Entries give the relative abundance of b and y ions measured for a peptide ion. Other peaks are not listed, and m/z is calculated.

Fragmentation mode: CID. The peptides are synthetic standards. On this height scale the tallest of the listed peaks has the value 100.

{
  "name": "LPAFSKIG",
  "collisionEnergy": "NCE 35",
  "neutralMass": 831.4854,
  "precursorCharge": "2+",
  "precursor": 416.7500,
  "mz": [189.123, 211.144, 282.181, 311.682, 322.692, 360.208, 379.234, 404.250, 551.319, 622.356, 644.377, 719.409],
  "intensity": [2, 8, 3, 2, 1, 100, 6, 6, 7, 24, 5, 8],
  "label": ["y(2)", "b(2)", "b(3)", "y(6) 2+", "b(6) 2+", "y(7) 2+", "b(7) 2+", "y(4)", "y(5)", "y(6)", "b(6)", "y(7)"]
}

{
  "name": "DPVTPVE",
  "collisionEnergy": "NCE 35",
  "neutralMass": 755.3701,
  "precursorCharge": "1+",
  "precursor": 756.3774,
  "mz": [247.129, 312.155, 344.182, 413.203, 445.229, 510.256, 544.298, 609.324, 641.350],
  "intensity": [3, 7, 100, 71, 42, 3, 2, 40, 4],
  "label": ["y(2)", "b(3)", "y(3)", "b(4)", "y(4)", "b(5)", "y(5)", "b(6)", "y(6)"]
}

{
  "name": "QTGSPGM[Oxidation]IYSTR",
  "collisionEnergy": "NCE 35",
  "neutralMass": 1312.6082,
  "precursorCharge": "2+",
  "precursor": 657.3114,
  "mz": [230.114, 276.167, 363.199, 374.167, 471.220, 514.247, 526.262, 542.758, 593.282, 639.346, 786.381, 788.361, 843.403, 940.456, 951.424, 1027.488, 1084.509, 1139.504],
  "intensity": [4, 3, 22, 10, 100, 5, 30, 7, 4, 89, 4, 3, 5, 68, 2, 3, 17, 1],
  "label": ["b(2)", "y(2)", "y(3)", "b(4)", "b(5)", "y(9) 2+", "y(4)", "y(10) 2+", "y(11) 2+", "y(5)", "y(6)", "b(8)", "y(7)", "y(8)", "b(9)", "y(9)", "y(10)", "b(11)"]
}

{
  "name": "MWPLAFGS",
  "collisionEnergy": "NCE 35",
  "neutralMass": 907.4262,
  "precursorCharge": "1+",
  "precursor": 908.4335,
  "mz": [318.127, 381.177, 415.180, 494.261, 528.264, 591.314, 599.301, 746.369, 777.393, 803.391],
  "intensity": [3, 2, 5, 5, 5, 100, 26, 68, 2, 82],
  "label": ["b(2)", "y(4)", "b(3)", "y(5)", "b(4)", "y(6)", "b(5)", "b(6)", "y(7)", "b(7)"]
}

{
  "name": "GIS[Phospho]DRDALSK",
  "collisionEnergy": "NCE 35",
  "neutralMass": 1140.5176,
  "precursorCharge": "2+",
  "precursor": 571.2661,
  "mz": [171.113, 234.145, 267.150, 338.111, 345.201, 347.229, 362.637, 398.155, 402.714, 418.266, 453.138, 454.697, 486.213, 498.213, 533.293, 542.755, 609.239, 689.394, 724.266, 795.303, 804.421, 908.387, 971.419, 995.419],
  "intensity": [2, 20, 2, 12, 16, 9, 3, 2, 44, 73, 6, 10, 100, 21, 35, 69, 5, 27, 33, 7, 28, 20, 6, 19],
  "label": ["b(2)", "y(2)", "y(5) 2+", "b(3)", "y(6) 2+", "y(3)", "b(6) 2+", "b(7) 2+", "y(7) 2+", "y(4)", "b(4)", "b(8) 2+", "y(8) 2+", "b(9) 2+", "y(5)", "y(9) 2+", "b(5)", "y(6)", "b(6)", "b(7)", "y(7)", "b(8)", "y(8)", "b(9)"]
}

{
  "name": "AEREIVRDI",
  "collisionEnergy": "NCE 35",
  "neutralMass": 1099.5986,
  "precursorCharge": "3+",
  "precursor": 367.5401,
  "mz": [201.087, 243.619, 251.653, 300.161, 308.195, 349.695, 357.188, 403.230, 427.746, 450.767, 485.259, 486.231, 502.298, 515.288, 599.315, 615.382],
  "intensity": [12, 7, 13, 38, 7, 12, 3, 45, 5, 47, 20, 23, 100, 55, 17, 3],
  "label": ["b(2)", "b(4) 2+", "y(4) 2+", "b(5) 2+", "y(5) 2+", "b(6) 2+", "b(3)", "y(3)", "b(7) 2+", "y(7) 2+", "b(8) 2+", "b(4)", "y(4)", "y(8) 2+", "b(5)", "y(5)"]
}

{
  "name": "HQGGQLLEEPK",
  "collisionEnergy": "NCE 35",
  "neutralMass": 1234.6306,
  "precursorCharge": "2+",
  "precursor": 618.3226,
  "mz": [244.166, 266.125, 323.146, 373.208, 485.764, 496.743, 502.251, 508.226, 549.793, 728.419, 734.394, 856.477, 863.437, 913.499, 970.520, 992.480, 1089.532, 1098.579],
  "intensity": [19, 17, 2, 6, 1, 2, 10, 4, 22, 7, 9, 2, 18, 9, 100, 51, 2, 26],
  "label": ["y(2)", "b(2)", "b(3)", "y(3)", "y(9) 2+", "b(9) 2+", "y(4)", "b(5)", "y(10) 2+", "y(6)", "b(7)", "y(7)", "b(8)", "y(8)", "y(9)", "b(9)", "b(10)", "y(10)"]
}

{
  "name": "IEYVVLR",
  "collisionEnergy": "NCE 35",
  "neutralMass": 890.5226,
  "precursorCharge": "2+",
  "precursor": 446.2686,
  "mz": [175.119, 243.134, 243.674, 288.203, 325.205, 387.271, 389.727, 406.197, 486.340, 505.266, 604.334, 649.403, 717.418, 778.446],
  "intensity": [4, 49, 5, 5, 2, 12, 2, 8, 15, 5, 2, 100, 2, 6],
  "label": ["y(1)", "b(2)", "y(4) 2+", "y(2)", "y(5) 2+", "y(3)", "y(6) 2+", "b(3)", "y(4)", "b(4)", "b(5)", "y(5)", "b(6)", "y(6)"]
}

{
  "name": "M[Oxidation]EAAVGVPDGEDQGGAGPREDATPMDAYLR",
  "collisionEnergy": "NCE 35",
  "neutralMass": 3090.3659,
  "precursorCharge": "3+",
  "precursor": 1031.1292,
  "mz": [348.122, 419.159, 518.228, 522.303, 575.249, 674.318, 768.371, 796.380, 865.424, 888.920, 952.950, 1010.463, 1037.508, 1103.495, 1187.489, 1209.535, 1259.069, 1287.580, 1337.114, 1372.568, 1408.151],
  "intensity": [2, 3, 4, 2, 4, 8, 1, 2, 1, 1, 6, 5, 2, 9, 2, 100, 8, 48, 15, 11, 4],
  "label": ["b(3)", "b(4)", "b(5)", "y(4)", "b(6)", "b(7)", "y(6)", "y(14) 2+", "y(7)", "y(17) 2+", "y(18) 2+", "y(19) 2+", "y(9)", "y(21) 2+", "b(12)", "y(23) 2+", "y(24) 2+", "y(25) 2+", "y(26) 2+", "b(14)", "y(28) 2+"]
}

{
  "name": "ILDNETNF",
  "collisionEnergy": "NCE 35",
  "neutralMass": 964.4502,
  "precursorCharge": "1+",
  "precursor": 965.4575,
  "mz": [342.202, 381.177, 456.245, 510.219, 585.288, 624.262, 686.336, 739.289, 800.378],
  "intensity": [5, 4, 8, 8, 21, 19, 33, 18, 100],
  "label": ["b(3)", "y(3)", "b(4)", "y(4)", "b(5)", "y(5)", "b(6)", "y(6)", "b(7)"]
}